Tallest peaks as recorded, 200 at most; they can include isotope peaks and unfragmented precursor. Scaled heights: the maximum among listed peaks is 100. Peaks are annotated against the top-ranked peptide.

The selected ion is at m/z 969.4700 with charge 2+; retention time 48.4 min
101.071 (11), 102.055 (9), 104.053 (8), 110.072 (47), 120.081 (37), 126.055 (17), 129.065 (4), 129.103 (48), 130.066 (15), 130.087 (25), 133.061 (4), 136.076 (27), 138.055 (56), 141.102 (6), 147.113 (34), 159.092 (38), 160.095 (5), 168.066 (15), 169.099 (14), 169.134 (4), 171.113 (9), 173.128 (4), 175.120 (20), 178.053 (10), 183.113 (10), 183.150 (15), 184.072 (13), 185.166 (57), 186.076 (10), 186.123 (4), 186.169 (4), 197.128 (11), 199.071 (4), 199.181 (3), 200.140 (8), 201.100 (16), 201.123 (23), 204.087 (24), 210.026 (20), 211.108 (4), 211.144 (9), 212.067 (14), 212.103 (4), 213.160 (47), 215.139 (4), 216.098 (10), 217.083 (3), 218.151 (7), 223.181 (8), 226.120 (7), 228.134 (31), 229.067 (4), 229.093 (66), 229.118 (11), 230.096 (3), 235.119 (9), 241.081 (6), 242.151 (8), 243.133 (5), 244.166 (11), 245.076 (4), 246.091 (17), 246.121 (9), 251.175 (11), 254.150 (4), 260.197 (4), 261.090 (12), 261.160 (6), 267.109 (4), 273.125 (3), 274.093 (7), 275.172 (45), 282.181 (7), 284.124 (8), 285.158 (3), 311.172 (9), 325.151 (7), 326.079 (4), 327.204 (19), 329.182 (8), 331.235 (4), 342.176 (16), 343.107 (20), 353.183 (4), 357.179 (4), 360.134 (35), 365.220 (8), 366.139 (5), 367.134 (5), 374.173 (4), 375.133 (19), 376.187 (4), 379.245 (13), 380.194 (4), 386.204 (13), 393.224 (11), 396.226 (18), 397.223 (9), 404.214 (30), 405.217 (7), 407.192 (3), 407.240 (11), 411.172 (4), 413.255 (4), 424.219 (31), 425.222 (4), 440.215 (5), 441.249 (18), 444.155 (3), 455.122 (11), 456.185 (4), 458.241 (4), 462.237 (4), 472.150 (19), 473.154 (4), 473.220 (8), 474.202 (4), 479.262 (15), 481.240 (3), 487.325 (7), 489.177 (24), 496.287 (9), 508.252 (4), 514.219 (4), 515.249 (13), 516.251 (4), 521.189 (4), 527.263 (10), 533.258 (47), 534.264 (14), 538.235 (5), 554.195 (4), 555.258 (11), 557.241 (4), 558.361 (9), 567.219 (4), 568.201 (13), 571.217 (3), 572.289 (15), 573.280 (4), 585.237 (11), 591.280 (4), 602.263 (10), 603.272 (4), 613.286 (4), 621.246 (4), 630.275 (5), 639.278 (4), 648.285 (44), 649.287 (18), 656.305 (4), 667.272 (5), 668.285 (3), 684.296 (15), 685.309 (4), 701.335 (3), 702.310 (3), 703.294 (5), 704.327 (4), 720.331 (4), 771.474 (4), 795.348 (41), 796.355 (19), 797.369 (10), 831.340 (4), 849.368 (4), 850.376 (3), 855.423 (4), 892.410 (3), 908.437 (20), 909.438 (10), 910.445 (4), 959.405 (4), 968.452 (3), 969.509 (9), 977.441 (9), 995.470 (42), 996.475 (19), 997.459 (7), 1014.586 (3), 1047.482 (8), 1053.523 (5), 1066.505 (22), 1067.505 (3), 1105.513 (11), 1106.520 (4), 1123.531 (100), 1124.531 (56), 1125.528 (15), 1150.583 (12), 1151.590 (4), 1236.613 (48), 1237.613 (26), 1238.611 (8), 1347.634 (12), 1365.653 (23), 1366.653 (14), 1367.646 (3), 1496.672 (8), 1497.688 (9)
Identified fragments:
y1: 147.113
y2: 218.151
y3: 275.172
y4: 404.214
y5: 533.258
y6: 648.285
y7: 795.348
y8: 908.437
y9: 995.470
y10: 1066.505
y11: 1123.531
y12: 1236.613
y13: 1365.653
b2: 213.160
b3: 327.204
b4: 441.249
b5: 572.289
b6: 701.335
y1-18: 129.103
y1-17: 130.087
y2-18: 200.140
y2-17: 201.123
y4-18: 386.204
y5-18: 515.249
y6-18: 630.275
y11-18: 1105.513
y13-18: 1347.634
y15-17^2+: 797.369
b4-17: 424.219
b5-17: 555.258
b6-17: 684.296
a2: 185.166
internal GA-28: 101.071
internal GA: 129.065
internal IG: 171.113
internal NN-28: 201.100
internal EI-28: 215.139
internal GAS: 216.098
internal DE-28: 217.083
internal LN: 228.134
internal NN: 229.093
internal IGA: 242.151
internal EI: 243.133
internal DE: 245.076
internal NM: 246.091
internal ME: 261.090
internal LF: 261.160
internal IGAS: 329.182
internal LNN: 342.176
internal NNM: 360.134
internal MEI: 374.173
internal NME: 375.133
internal LFD: 376.187
internal LNNM: 473.220
internal NNME: 489.177
internal FDEE: 521.189
immonium E: 102.055
immonium M: 104.053
immonium F: 120.081
a2 iso1: 186.169
internal NN iso1: 230.096
y4 iso1: 405.217
b4-17 iso1: 425.222
y5-18 iso1: 516.251
y5 iso1: 534.264
y6 iso1: 649.287
y7 iso1: 796.355
y8 iso1: 909.438
y8 iso2: 910.445
y9 iso1: 996.475
y10 iso1: 1067.505
y11-18 iso1: 1106.520
y11 iso1: 1124.531
y11 iso2: 1125.528
y12 iso1: 1237.613
y12 iso2: 1238.611
y13 iso1: 1366.653
y13 iso2: 1367.646
Leading candidate: VLNNMEIGASLFDEEGAK picked at isotope +1
Confidence in the match: fairly high, 90%
Mods: none
Molecular formula: C83H133N21O30S
Cleavages seen: 16 of 17
Protein's organism: Homo sapiens
Order not shown by the fragments: V1-L2

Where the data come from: The sample originates from Homo sapiens. Conditions of this sample: material: ejaculated spermatozoa. Protein cleavage by trypsin. Fragmentation used: HCD.